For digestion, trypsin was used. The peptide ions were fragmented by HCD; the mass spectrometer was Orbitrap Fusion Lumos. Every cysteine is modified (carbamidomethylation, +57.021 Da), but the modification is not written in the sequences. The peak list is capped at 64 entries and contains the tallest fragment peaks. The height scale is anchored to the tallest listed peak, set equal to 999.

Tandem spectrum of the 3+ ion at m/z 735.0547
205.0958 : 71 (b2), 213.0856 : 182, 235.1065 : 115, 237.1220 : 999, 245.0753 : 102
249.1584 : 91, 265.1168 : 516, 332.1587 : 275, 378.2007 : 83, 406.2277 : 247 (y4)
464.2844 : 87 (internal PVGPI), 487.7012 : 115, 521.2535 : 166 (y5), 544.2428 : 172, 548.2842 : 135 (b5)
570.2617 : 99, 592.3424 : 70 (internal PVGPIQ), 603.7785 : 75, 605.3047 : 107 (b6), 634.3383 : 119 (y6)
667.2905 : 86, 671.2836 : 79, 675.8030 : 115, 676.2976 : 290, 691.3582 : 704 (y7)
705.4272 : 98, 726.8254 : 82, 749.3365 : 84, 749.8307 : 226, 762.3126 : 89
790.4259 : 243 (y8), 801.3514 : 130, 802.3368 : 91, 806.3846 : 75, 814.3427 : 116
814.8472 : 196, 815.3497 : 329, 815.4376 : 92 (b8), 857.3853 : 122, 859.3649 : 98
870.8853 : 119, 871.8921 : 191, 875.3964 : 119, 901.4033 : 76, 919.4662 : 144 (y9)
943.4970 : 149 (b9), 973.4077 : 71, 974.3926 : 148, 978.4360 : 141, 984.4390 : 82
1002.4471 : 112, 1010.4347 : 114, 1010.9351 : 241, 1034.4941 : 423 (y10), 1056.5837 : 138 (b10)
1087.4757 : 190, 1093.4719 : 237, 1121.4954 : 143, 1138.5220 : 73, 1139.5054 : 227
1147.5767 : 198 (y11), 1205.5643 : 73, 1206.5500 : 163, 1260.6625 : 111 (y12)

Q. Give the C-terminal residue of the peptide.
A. Lysine, symbol K.

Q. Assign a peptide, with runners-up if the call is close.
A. FGFPVGPIQLLDEVGIDTGTK
Estimated confidence: 0.99

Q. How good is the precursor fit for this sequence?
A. Error -6.8 ppm vs. calculated m/z 735.0597.